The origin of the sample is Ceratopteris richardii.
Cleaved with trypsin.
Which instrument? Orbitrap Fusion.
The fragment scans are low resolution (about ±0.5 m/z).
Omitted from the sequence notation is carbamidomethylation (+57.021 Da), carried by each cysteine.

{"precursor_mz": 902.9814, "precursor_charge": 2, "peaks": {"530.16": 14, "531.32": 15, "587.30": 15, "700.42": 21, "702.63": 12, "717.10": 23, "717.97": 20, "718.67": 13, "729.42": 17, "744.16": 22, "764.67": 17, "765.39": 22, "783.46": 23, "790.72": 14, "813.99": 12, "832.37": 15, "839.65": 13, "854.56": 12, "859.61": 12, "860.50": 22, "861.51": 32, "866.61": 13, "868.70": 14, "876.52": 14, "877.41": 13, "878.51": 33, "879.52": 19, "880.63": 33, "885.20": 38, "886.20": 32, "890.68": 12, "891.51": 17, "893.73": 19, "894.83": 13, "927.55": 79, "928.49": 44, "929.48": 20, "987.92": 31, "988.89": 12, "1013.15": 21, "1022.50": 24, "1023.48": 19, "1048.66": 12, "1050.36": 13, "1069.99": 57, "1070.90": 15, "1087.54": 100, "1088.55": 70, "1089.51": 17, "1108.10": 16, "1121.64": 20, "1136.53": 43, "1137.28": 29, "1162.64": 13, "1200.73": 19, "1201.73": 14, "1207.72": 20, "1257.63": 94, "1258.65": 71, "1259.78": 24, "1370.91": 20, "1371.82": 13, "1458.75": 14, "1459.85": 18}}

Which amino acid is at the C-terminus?
Lysine (K)

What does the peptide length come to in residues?
It contains 17 residues.

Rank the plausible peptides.
EFASLGLCPGELAIISK (prob. 99%)

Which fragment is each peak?
1087.54 = y10; 1257.63 = y12; 927.55 = y9; 1258.65 = y12+i; 1088.55 = y10+i; 928.49 = y9+i; 878.51 = b8; 860.50 = b8-H2O; 700.42 = b7-H2O; 1370.91 = y13; 879.52 = b8+i; 1200.73 = y11; 729.42 = y14^2; 587.30 = b6-H2O; 531.32 = y5; 1201.73 = y11+i; 1458.75 = b14; 530.16 = b5-H2O; 1371.82 = y13+i

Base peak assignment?
m/z 1087.54 represents y10, namely the last 10 residues (CPGELAIISK), charge 1+.